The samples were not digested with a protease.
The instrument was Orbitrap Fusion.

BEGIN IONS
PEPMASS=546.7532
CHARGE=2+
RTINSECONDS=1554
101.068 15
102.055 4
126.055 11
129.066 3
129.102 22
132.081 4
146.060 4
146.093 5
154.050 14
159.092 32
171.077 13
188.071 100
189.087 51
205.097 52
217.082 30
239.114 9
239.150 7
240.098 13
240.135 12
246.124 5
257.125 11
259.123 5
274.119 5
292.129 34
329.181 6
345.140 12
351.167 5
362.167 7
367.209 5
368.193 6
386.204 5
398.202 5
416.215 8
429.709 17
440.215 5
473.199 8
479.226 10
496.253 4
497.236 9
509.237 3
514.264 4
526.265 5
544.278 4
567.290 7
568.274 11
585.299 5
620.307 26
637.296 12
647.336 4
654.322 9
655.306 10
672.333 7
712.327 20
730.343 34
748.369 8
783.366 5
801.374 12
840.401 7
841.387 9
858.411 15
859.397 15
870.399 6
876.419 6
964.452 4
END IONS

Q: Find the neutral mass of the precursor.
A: Multiplying (m/z − 1.00728) by 2 gives a neutral mass of 1091.492 Da.

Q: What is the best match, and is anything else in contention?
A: SEQQKEASW
Reliability: confident, 99%

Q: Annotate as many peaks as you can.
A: 102.055 Imm-E, 159.092 Imm-W, 189.087 a2, 205.097 y1, 217.082 b2, 257.125 QQ internal, 274.119 y2-H2O, 292.129 y2, 329.181 KEA internal, 345.140 b3, 368.193 QKE-H2O internal, 386.204 QKE internal, 416.215 KEAS internal, 429.709 y7-H2O^2, 473.199 b4, 514.264 EQQK internal, 620.307 y5, 712.327 b6-H2O, 730.343 b6, 748.369 y6, 783.366 b7-H2O, 801.374 b7, 858.411 y7-H2O, 859.397 y7-NH3, 870.399 b8-H2O, 876.419 y7